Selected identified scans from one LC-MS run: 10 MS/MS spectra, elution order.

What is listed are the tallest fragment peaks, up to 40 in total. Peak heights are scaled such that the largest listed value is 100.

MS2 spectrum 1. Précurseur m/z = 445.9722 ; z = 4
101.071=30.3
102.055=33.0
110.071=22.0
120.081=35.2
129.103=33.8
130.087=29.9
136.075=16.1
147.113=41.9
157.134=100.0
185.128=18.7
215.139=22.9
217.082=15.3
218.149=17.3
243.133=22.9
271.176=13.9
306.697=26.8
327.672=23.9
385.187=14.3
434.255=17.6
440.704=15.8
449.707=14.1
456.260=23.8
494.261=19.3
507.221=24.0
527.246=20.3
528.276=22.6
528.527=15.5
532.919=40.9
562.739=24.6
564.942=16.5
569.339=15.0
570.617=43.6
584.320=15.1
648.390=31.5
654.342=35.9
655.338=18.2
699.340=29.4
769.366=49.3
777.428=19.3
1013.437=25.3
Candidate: ALERGLQDEDGYRMK
Assignment confidence: 0.99
Mods: none; Molecular formula: C74H121N23O26S; Backbone bonds with an ion: 8 of 14
Assigned peaks: 101.071 is immonium Q, 102.055 is immonium E, 129.103 is y1-18, 130.087 is y1-17, 136.075 is immonium Y, 147.113 is y1, 157.134 is a2, 185.128 is b2, 215.139 is internal-LE-28, 243.133 is internal-LE, 327.672 is y5^2+, 385.187 is y6^2+, 434.255 is y3, 440.704 is y7-18^2+, 449.707 is y7^2+, 507.221 is y8^2+, 532.919 is y13^3+, 562.739 is y9-17^2+, 570.617 is y14^3+, 654.342 is y5, 769.366 is y6, 1013.437 is y8

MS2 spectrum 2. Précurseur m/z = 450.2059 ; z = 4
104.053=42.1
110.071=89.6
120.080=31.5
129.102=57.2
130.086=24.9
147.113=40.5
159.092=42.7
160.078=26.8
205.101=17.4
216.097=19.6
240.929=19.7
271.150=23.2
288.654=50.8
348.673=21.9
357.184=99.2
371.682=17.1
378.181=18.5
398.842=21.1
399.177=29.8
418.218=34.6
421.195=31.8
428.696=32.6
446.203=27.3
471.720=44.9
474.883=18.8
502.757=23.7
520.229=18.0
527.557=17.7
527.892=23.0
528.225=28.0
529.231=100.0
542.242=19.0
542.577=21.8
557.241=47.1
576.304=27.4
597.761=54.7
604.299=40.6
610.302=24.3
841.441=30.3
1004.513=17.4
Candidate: NRFWHDTC(cam)FRC(cam)AK
Assignment confidence: 0.99
Mods: carbamidomethylation on C8 and carbamidomethylation on C11; Molecular formula: C78H112N26O20S2; Backbone bonds with an ion: 9 of 12; Species: Homo sapiens
Assigned peaks: 110.071 is immonium H, 120.080 is immonium F, 129.102 is y1-18, 130.086 is y1-17, 147.113 is y1, 159.092 is immonium W, 271.150 is b2, 378.181 is y3, 398.842 is y9^3+, 399.177 is y9^3+ iso1, 418.218 is b3, 421.195 is y6^2+, 428.696 is b6^2+, 471.720 is y7^2+, 520.229 is y8-18^2+, 527.557 is b11^3+, 527.892 is b11^3+ iso1, 528.225 is b11^3+ iso2, 529.231 is y8^2+, 576.304 is a4, 597.761 is y9^2+, 604.299 is b4

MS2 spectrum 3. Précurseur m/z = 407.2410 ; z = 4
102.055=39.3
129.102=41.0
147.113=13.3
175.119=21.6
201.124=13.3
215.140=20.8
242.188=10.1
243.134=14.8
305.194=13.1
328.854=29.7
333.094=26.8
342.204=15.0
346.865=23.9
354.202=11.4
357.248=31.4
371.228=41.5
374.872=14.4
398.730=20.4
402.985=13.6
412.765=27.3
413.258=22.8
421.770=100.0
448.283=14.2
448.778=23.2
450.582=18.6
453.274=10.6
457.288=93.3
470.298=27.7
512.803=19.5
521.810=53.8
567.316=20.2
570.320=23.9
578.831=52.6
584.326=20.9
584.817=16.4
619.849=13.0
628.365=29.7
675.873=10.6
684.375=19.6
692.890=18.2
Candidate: KLEVNEAELLRRR
Assignment confidence: 0.99
Mods: none; Molecular formula: C69H124N24O21; Backbone bonds with an ion: 9 of 12; Species: Homo sapiens
Assigned peaks: 102.055 is immonium E, 175.119 is y1, 215.140 is internal-LE-28, 242.188 is b2, 243.134 is internal-LE, 305.194 is y7^3+, 342.204 is internal-LEV, 354.202 is b3-17, 357.248 is y5^2+, 371.228 is b3, 402.985 is p-17^4+, 412.765 is y6-18^2+, 413.258 is y6-17^2+, 421.770 is y6^2+, 448.283 is y7-18^2+, 448.778 is y7-17^2+, 453.274 is b4-17, 457.288 is y7^2+, 470.298 is b4, 512.803 is y8-18^2+, 521.810 is y8^2+, 567.316 is b5-17, 570.320 is b10^2+, 578.831 is y9^2+, 619.849 is y10-17^2+, 628.365 is y10^2+, 684.375 is y11-17^2+, 692.890 is y11^2+

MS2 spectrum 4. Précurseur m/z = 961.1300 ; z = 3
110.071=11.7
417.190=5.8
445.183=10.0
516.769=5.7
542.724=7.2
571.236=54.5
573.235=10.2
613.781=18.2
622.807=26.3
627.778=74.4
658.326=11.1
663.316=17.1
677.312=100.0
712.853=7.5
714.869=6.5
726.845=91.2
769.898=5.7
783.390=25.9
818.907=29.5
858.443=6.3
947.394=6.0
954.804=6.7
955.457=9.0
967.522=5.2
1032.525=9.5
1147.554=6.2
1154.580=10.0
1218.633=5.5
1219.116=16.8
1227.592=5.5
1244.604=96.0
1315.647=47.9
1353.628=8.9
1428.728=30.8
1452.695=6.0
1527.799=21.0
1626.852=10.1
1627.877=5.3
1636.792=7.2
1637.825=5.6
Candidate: SGYHQSASEHGLVVIAPDTSPRGC(cam)NIK selected as M+1
Assignment confidence: 0.90
Mods: carbamidomethylation on C24; Molecular formula: C122H194N38O41S; Backbone bonds with an ion: 12 of 26; Species: Homo sapiens
Assigned peaks: 110.071 is immonium H, 417.190 is a4, 445.183 is b4, 516.769 is y9^2+, 542.724 is b10^2+, 571.236 is b11^2+, 573.235 is b5, 622.807 is y11^2+, 627.778 is b12^2+, 658.326 is y12^2+, 677.312 is b13^2+, 714.869 is y13^2+, 726.845 is b14^2+, 783.390 is b15^2+, 818.907 is b16^2+, 947.394 is b9, 954.804 is p-18^3+, 967.522 is y18^2+, 1032.525 is y9, 1147.554 is y10, 1154.580 is y22^2+, 1218.633 is y23^2+, 1227.592 is y11-17, 1244.604 is y11, 1315.647 is y12, 1353.628 is b13, 1428.728 is y13, 1452.695 is b14, 1527.799 is y14, 1626.852 is y15, 1636.792 is b16

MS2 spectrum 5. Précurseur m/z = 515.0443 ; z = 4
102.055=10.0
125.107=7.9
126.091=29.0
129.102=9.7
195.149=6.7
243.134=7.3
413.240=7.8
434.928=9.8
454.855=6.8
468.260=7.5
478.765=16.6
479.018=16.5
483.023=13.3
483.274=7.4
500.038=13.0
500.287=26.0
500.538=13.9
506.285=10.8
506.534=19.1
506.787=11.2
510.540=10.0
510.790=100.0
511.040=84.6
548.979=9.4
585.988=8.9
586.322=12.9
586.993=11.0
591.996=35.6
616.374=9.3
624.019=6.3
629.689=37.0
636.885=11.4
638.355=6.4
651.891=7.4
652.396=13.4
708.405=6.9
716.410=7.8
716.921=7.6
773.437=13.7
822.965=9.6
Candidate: (ac)-KLEVNEAELLRRRNFK
Assignment confidence: 0.90
Mods: acetylation on the N-terminus; Molecular formula: C90H153N29O26; Backbone bonds with an ion: 7 of 15; Species: Homo sapiens
Assigned peaks: 102.055 is immonium E, 129.102 is y1-18, 413.240 is b3, 434.928 is y10^3+, 510.540 is p-18^4+, 510.790 is p-17^4+, 511.040 is p-17^4+ iso1, 548.979 is y13^3+, 591.996 is y14^3+, 616.374 is y9^2+, 629.689 is y15^3+, 651.891 is y10^2+, 716.410 is y11^2+, 773.437 is y12^2+, 822.965 is y13^2+

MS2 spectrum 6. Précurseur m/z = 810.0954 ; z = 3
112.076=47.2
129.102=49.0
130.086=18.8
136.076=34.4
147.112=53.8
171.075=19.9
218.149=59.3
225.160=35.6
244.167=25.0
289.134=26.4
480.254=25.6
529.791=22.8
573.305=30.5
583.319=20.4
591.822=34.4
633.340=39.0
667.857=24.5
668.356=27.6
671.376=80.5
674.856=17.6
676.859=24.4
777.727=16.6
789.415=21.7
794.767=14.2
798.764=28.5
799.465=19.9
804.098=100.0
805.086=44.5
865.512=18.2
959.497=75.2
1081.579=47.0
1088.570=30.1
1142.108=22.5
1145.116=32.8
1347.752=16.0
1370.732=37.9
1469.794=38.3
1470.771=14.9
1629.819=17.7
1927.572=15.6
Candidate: (ac)-PLETRLISETTSVC(cam)KPEQVAK
Assignment confidence: 0.99
Mods: acetylation on the N-terminus and carbamidomethylation on C14; Molecular formula: C104H178N28O36S; Backbone bonds with an ion: 12 of 20; Species: Homo sapiens
Assigned peaks: 112.076 is a1, 129.102 is y1-18, 130.086 is y1-17, 147.112 is y1, 218.149 is y2, 225.160 is a2, 289.134 is internal-C(cam)K, 480.254 is y8^2+, 529.791 is y9^2+, 573.305 is y10^2+, 583.319 is b10-17^2+, 591.822 is b10^2+, 633.340 is b11-18^2+, 671.376 is y6, 676.859 is b12-18^2+, 799.465 is y7, 804.098 is p-18^3+, 865.512 is b7, 959.497 is y8, 1081.579 is b9, 1088.570 is y19^2+, 1145.116 is y20^2+, 1370.732 is b12, 1469.794 is b13, 1629.819 is b14

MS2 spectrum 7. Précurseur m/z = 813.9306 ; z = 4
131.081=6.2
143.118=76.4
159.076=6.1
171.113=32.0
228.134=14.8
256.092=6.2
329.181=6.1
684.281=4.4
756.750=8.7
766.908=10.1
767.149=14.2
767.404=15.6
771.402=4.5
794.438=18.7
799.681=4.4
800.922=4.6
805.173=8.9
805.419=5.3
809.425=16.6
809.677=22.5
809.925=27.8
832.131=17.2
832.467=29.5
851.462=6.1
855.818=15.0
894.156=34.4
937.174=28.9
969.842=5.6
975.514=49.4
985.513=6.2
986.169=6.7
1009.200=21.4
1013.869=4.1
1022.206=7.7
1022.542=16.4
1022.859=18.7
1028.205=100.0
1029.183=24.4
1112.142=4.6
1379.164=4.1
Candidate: GLGTDEDAIISVLAYRNTAQRQEIRTAYK
Assignment confidence: 0.90
Mods: none; Molecular formula: C140H230N42O47; Backbone bonds with an ion: 10 of 28; Species: Homo sapiens
Assigned peaks: 131.081 is internal-GT-28, 143.118 is a2, 159.076 is internal-GT, 171.113 is b2, 228.134 is b3, 329.181 is b4, 756.750 is y19^3+, 771.402 is y27^4+, 794.438 is y20^3+, 799.681 is y28^4+, 809.425 is p-18^4+, 809.677 is p-17^4+, 809.925 is p-17^4+ iso1, 832.131 is y21^3+, 832.467 is y21^3+ iso1, 855.818 is y22^3+, 894.156 is y23^3+, 937.174 is y24^3+, 975.514 is y25^3+, 1009.200 is y26^3+, 1028.205 is y27^3+

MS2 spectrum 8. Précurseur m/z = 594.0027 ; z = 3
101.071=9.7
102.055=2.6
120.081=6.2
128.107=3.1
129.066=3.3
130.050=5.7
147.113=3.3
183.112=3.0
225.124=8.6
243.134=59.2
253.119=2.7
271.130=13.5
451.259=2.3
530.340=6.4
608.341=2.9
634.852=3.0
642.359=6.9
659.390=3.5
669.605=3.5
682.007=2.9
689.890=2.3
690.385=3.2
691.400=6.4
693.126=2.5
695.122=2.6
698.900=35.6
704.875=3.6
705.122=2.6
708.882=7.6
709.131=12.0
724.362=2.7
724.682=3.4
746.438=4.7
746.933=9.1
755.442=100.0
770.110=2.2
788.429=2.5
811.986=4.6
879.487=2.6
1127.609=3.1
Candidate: (ac)-DILLRPELEELRNK
Assignment confidence: 0.99
Mods: acetylation on the N-terminus; Molecular formula: C78H134N22O25; Backbone bonds with an ion: 10 of 13; Species: Homo sapiens
Assigned peaks: 102.055 is immonium E, 130.050 is a1, 147.113 is y1, 243.134 is a2, 253.119 is b2-18, 271.130 is b2, 451.259 is y7^2+, 530.340 is y4, 642.359 is y10^2+, 659.390 is y5, 689.890 is y11-18^2+, 690.385 is y11-17^2+, 698.900 is y11^2+, 746.438 is y12-18^2+, 746.933 is y12-17^2+, 755.442 is y12^2+, 788.429 is y6, 811.986 is y13^2+, 879.487 is b7, 1127.609 is y9

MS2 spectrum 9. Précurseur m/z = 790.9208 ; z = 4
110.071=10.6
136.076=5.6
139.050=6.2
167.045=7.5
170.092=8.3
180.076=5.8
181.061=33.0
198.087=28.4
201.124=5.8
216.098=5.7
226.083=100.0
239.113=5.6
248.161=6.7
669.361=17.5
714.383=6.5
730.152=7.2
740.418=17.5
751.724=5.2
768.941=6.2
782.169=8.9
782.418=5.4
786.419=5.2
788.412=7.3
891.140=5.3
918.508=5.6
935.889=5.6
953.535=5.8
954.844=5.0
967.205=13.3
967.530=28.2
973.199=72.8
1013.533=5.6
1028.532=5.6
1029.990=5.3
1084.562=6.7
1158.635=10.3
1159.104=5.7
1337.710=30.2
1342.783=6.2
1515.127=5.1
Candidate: (ac)-NSPLVSRLTLYDIAHTPGVAADLSHIETK
Assignment confidence: 0.90
Mods: acetylation on the N-terminus; Molecular formula: C140H226N38O45; Backbone bonds with an ion: 8 of 28; Species: Homo sapiens
Assigned peaks: 110.071 is immonium H, 136.076 is immonium Y, 201.124 is internal-LS, 216.098 is a2, 226.083 is b2-18, 239.113 is internal-HT, 248.161 is y2, 669.361 is y13^2+, 714.383 is y6, 730.152 is y27^4+, 786.419 is p-18^4+, 788.412 is y15^2+, 891.140 is b25^3+, 973.199 is y27^3+, 1013.533 is y9, 1084.562 is y10, 1159.104 is b22-17^2+, 1337.710 is y13

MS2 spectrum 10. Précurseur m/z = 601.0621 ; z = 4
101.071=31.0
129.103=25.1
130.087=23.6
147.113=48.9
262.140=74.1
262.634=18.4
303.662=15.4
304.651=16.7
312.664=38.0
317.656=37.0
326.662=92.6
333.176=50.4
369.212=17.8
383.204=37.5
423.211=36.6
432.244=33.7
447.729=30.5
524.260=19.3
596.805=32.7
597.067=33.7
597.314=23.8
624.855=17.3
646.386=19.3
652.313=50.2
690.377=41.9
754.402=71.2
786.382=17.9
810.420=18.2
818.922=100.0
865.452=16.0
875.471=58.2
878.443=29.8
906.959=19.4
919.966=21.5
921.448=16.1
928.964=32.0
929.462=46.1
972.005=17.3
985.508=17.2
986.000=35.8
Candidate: ERHTQLEQMFRDIATIVADK
Assignment confidence: 0.99
Mods: none; Molecular formula: C103H169N31O33S; Backbone bonds with an ion: 14 of 19; Species: Homo sapiens
Assigned peaks: 101.071 is immonium Q, 129.103 is y1-18, 130.087 is y1-17, 147.113 is y1, 262.140 is y2, 262.634 is b4^2+, 317.656 is b5-18^2+, 326.662 is b5^2+, 333.176 is y3, 383.204 is b6^2+, 423.211 is b3, 432.244 is y4, 447.729 is b7^2+, 524.260 is b4, 596.805 is p-17^4+, 624.855 is y11^2+, 646.386 is y6, 652.313 is b5, 690.377 is y12^2+, 754.402 is y13^2+, 786.382 is b12^2+, 810.420 is y14-17^2+, 818.922 is y14^2+, 875.471 is y15^2+, 878.443 is b14^2+, 919.966 is b15-18^2+, 928.964 is b15^2+, 929.462 is b15^2+ iso1, 985.508 is b16^2+

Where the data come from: Sample organism: Homo sapiens. Digestion of the proteins employed trypsin. Precursor fragmentation: HCD.